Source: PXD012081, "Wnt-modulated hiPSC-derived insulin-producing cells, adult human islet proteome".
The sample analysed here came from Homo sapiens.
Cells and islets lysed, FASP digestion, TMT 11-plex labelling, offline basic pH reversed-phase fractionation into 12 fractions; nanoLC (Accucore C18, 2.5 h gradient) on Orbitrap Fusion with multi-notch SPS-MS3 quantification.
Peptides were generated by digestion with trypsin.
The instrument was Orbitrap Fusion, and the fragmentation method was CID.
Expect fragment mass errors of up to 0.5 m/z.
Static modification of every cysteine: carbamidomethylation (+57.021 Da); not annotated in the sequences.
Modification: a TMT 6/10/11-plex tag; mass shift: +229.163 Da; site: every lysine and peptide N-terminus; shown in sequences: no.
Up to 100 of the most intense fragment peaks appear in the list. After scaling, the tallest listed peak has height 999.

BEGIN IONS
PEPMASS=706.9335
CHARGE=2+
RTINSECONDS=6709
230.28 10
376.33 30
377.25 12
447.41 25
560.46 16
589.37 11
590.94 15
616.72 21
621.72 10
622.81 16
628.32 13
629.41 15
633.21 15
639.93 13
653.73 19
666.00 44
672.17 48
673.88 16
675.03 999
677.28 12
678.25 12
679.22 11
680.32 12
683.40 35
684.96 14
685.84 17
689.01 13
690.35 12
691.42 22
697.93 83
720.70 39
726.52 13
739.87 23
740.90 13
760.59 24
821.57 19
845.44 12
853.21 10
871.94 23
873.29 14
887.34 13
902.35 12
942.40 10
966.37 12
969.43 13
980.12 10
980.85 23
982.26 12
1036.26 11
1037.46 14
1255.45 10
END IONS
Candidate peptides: {"M(+15.99)YLSLIAK": "good"}
PTMs: oxidation on M1
Chemical formula: C60[13C]8H115N11[15N]2O16S
Calculated mass: 1411.8515 Da
Mass error: +0.7 ppm
Explained intensity: 8%
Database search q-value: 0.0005
Residues the ladder does not order: M1-L3, S4-I6
Annotated peaks:
y1	376.33
y2	447.41
precursor-H2O²⁺	697.93
y5	760.59